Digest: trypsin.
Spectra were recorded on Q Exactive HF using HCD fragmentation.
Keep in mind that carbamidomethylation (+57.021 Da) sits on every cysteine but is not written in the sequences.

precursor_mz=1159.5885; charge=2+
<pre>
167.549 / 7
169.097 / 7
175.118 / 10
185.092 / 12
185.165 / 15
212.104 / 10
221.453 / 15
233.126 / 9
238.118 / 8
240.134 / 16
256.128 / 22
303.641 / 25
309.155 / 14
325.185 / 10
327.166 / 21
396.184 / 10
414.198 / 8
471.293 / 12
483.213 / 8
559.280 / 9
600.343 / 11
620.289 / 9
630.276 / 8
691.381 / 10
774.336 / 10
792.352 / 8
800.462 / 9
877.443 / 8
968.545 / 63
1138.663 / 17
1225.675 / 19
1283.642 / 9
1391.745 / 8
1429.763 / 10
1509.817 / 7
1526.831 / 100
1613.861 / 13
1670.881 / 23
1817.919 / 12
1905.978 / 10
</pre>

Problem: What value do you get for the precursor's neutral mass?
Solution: 2317.162 Da = 2 × (m/z − 1.00728).

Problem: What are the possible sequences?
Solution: SPAASSFGSPGFSGLPASLATGPVR
How sure: 99%

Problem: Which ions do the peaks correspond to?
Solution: int. PA 169.10, y1 175.12, b2 185.09, b3-H2O 238.12, int. PAA 240.13, b3 256.13, b4-H2O 309.16, b4 327.17, b5-H2O 396.18, b5 414.20, b6-H2O 483.21, y6 600.34, b7-H2O 630.28, b9-H2O 774.34, b9 792.35, y8 800.46, y10 968.55, y12 1138.66, y13 1225.68, y15 1429.76, y16-NH3 1509.82, y16 1526.83, y17 1613.86, y18 1670.88, y19 1817.92

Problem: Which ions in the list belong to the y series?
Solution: y1, y6, y8, y10, y12, y13, y15, y16, y17, y18 and y19.

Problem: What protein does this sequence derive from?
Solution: Nucleoporin NUP42 (NUP42, O15504, Homo sapiens), residues 305 to 329.